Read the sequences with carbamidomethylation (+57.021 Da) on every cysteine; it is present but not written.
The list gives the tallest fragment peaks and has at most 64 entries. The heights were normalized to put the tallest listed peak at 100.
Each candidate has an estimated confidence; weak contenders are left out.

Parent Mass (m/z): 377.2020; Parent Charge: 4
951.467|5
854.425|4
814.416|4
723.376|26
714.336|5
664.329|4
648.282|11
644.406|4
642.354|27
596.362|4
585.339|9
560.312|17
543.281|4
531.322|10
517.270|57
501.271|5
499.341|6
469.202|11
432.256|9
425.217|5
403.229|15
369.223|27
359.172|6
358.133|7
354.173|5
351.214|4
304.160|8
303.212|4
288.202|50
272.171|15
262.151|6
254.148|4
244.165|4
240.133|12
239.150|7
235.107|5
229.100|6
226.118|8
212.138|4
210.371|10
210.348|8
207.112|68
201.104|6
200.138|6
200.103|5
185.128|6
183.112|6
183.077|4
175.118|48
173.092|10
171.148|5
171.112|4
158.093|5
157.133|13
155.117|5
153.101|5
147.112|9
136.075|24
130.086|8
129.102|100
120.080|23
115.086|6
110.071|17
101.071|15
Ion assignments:
m/z 101.07: Q immonium
m/z 136.08: Y immonium
m/z 157.13: a2
m/z 158.09: y1-NH3
m/z 175.12: y1
m/z 185.13: b2
m/z 212.14: b4-H2O 2+
m/z 304.16: y2
m/z 432.26: y3
m/z 543.28: y4-NH3
m/z 560.31: y4
m/z 723.38: y5
m/z 854.43: y6
m/z 951.47: y7
Ranked matches:
#1 LAQKNPMYQKER	0.99
Calculated monoisotopic mass: 1504.7820 Da | Share of listed intensity explained: 22% | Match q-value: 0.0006 | Source protein: Splicing factor, proline- and glutamine-rich (Sfpq, Q8VIJ6) | Taxon: Mus musculus | Order not fixed by the main ion series: L1-A2, Q3-N5

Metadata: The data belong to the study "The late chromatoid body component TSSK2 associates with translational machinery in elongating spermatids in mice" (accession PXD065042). Source organism: Mus musculus. Recorded for this sample: strain: C57BL/6; material: testis lysate; treatment: anti-TSSK2 immunoprecipitation; extract: co-immunoprecipitation on Protein G beads. Digestion of the proteins employed trypsin. The peptide ions were fragmented by HCD; the mass spectrometer was Q Exactive HF.